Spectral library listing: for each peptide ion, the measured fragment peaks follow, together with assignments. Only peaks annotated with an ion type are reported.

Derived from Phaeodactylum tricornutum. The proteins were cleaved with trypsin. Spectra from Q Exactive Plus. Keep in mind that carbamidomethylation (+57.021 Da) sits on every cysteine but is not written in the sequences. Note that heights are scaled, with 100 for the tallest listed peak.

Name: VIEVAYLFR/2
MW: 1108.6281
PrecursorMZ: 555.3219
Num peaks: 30
84.045 8 Imm-E-H2O
86.097 100 Imm-L/I
102.055 5 Imm-E
120.081 47 Imm-F
136.076 17 Imm-Y
158.092 2 y1-NH3
175.118 21 y1
185.164 72 a2
201.123 6 int EV-CO
207.112 2 int AY-CO
213.159 29 b2
215.139 6 int IE-CO
229.117 6 int EV
233.164 2 int LF-CO
235.106 3 int AY
243.133 8 int IE
261.159 2 int LF
305.159 7 y2-NH3
322.186 17 y2
342.202 14 b3
418.247 2 y3-NH3
435.270 6 y3
463.220 2 int EVAY
581.303 2 y4-NH3
598.331 13 y4
669.370 27 y5
768.437 24 y6
879.464 6 y7-H2O
897.479 58 y7
1010.558 3 y8
Confidence in the match: confident

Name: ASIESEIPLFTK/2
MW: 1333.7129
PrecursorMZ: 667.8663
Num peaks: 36
102.055 8 Imm-E
120.081 22 Imm-F
129.102 19 y1-H2O
130.086 7 y1-NH3
131.081 8 a2
147.113 15 y1
159.076 13 b2
173.128 23 int SI-CO
183.149 8 int IP-CO
199.071 5 int ES-H2O
201.123 14 int SI
211.143 18 int IP
215.138 19 int IE-CO
217.081 6 int ES
230.150 5 y2-H2O
243.133 21 int IE
248.160 15 y2
254.149 38 b3-H2O
272.159 8 b3
312.154 5 int SIE-H2O
328.113 5 int ESE-H2O
330.165 9 int SIE
346.124 6 int ESE
358.211 14 int PLF
395.229 24 y3
401.203 5 b4
459.260 8 int PLFT
508.311 4 y4
587.354 6 y5-H2O
605.364 100 y5
718.452 17 y6
830.470 6 y7-NH3
847.489 9 y7
934.521 40 y8
1045.555 9 y9-H2O
1063.565 26 y9
Confidence in the match: confident

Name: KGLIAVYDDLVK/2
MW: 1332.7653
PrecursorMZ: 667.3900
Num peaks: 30
101.107 6 a1
129.102 73 y1-H2O
130.086 24 y1-NH3
136.075 100 Imm-Y
143.117 10 int GL-CO
147.112 41 y1
169.096 7 b2-NH3
171.112 6 int GL
186.123 9 b2
228.169 5 y2-H2O
246.180 15 y2
281.196 7 b3-H2O
282.179 6 b3-NH3
284.195 7 int GLI
299.206 14 b3
355.233 6 int GLIA
359.263 9 y3
384.295 13 a4
394.123 8 int YDD
412.290 15 b4
474.291 11 y4
483.327 7 b5
582.394 11 b6
752.379 12 y6
851.447 13 y7
922.484 26 y8
975.511 21 b9
1035.569 10 y9
1088.594 12 b10
1205.674 10 y11
Confidence in the match: confident

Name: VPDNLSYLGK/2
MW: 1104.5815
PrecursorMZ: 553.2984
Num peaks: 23
84.081 30 Imm-K-NH3
86.097 100 Imm-L/I
87.056 5 Imm-N
88.040 8 Imm-D
129.102 78 y1-H2O
130.086 11 y1-NH3
136.076 32 Imm-Y
147.113 15 y1
169.133 10 a2
186.123 7 y2-H2O
197.128 7 b2
204.134 25 y2
317.218 10 y3
327.130 13 int PDN
440.216 5 int PDNL
446.235 6 y8-H2O²⁺
480.284 6 y4
503.763 35 y9²⁺
567.313 13 y5
680.399 5 y6
794.439 10 y7
909.466 21 y8
1006.515 7 y9
Confidence in the match: confident